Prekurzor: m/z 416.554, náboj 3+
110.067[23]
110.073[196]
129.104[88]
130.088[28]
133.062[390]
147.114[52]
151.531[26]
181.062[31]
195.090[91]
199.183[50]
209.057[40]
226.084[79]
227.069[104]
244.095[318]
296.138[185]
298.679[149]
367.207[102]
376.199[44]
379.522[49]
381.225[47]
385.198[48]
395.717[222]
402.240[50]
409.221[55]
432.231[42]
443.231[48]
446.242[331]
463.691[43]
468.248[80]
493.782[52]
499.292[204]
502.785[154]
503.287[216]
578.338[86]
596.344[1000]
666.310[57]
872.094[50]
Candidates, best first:
1. DQLTGHPPGPTK - 99%
Modified residues: none; Calculated mass: 1246.6306 Da; Explained intensity: 73%; Precursor neutral mass: 1246.640 Da; Order not shown by the fragments: D1-Q2, G9-T11
Peak assignments:
| m/z | ion |
|---|---|
| 596.344 | y6 |
| 446.242 | y9^2+ |
| 244.095 | b2 |
| 395.717 | y8^2+ |
| 499.292 | y5 |
| 110.073 | imm H |
| 296.138 | internal-TGH |
| 502.785 | y10^2+ |
| 298.679 | y6^2+ |
| 227.069 | b2-17 |
| 367.207 | y7^2+ |
| 195.090 | internal-GH |
| 129.104 | y1-18 |
| 578.338 | y6-18 |
| 226.084 | b2-18 |
| 409.221 | internal-LTGH |
| 147.114 | y1 |
| 493.782 | y10-18^2+ |
| 402.240 | y4 |
| 130.088 | y1-17 |

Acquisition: Source species: Homo sapiens. Fragment ions were generated by HCD.